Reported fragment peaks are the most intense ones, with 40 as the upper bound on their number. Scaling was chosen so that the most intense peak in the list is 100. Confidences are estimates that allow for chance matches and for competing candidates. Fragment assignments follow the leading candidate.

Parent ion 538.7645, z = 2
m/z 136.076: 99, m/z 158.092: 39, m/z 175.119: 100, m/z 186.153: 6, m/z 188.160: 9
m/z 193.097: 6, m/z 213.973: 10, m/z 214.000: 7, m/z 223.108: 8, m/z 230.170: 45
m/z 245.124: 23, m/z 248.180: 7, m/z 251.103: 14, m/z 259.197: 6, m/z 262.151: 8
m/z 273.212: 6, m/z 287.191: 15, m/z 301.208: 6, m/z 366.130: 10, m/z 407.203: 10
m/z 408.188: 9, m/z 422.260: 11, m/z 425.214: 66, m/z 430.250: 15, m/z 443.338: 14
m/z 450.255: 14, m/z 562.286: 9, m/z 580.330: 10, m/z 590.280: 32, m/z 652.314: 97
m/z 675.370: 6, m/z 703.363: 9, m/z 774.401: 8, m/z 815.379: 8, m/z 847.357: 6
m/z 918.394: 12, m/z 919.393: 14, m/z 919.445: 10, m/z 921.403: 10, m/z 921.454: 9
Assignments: 175.12: y1, 262.15: y2, 425.21: y3, 287.19: b1, 450.26: b2, 652.31: b4, 815.38: b5, 158.09: y1-NH3, 245.12: y2-NH3, 407.20: y3-H2O, 408.19: y3-NH3, 259.20: a1, 422.26: a2, 223.11: int YS-CO, 251.10: int YS, 366.13: int YSD, 136.08: Y immonium, 230.17: intact tag
Proposed sequence: [TMT6plex]-GYSDYSR
ID confidence: 0.98
Modified residues: a TMT 6/10/11-plex tag on the N-terminus
Chemical formula: C44[13C]4H70N11[15N]O16
Calculated mass: 1075.5137 Da
Mass error: +0.7 ppm
Explained intensity: 72%
Cleavages seen: 5 of 6
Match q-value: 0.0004
Order not shown by the fragments: S3-D4

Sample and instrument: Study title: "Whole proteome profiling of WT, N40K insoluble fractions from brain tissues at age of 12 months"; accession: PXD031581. This one is from Mus musculus. Proteins were subjected to digestion with trypsin. Instrument = Q Exactive HF; fragmentation = HCD.